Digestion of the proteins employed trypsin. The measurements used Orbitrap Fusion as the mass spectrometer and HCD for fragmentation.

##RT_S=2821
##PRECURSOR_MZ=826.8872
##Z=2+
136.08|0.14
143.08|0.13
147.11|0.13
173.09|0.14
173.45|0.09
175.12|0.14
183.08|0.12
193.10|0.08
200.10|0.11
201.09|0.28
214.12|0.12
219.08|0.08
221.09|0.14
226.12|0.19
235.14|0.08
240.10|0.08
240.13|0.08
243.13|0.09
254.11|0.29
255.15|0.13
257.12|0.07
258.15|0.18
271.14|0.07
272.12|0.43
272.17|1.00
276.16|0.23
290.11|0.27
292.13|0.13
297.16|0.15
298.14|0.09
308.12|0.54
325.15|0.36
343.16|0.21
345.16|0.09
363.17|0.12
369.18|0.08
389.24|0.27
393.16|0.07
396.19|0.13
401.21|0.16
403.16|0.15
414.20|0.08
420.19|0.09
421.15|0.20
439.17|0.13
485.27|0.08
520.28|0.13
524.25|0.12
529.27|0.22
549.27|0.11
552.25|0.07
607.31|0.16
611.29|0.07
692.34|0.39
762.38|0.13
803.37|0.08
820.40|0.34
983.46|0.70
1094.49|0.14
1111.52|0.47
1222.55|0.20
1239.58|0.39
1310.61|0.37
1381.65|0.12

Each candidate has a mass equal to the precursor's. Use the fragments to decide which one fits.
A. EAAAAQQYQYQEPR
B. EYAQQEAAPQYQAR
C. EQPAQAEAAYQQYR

The answer is A, EAAAAQQYQYQEPR. Matched b and y ions: 15 for A, 2 for B and 1 for C.

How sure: very strong, 99%
Peak annotations:
ion	m/z
y(1) +R	175.12
y(2) +P	272.17
y(3) +E	401.21
y(4) +Q	529.27
y(5) +Y	692.34
y(6) +Q	820.40
y(7) +Y	983.46
y(8) +Q	1111.52
y(9) +Q	1239.58
y(10) +A	1310.61
y(11) +A	1381.65
b(2) +EA	201.09
b(3) +A	272.12
b(4) +A	343.16
b(5) +A	414.20
y(2)-NH3	255.15
y(6)-NH3	803.37
y(8)-NH3	1094.49
y(9)-NH3	1222.55
y(9)-H2O^2+	611.29
b(2)-H2O	183.08
b(3)-H2O	254.11
b(4)-H2O	325.15
b(5)-H2O	396.19
a(2)	173.09
AA internal	143.08
AQ internal	200.10
AAA internal	214.12
QQ internal	257.12
AAQ internal	271.14
QY internal	292.13
QQY internal	420.19
Y immonium	136.08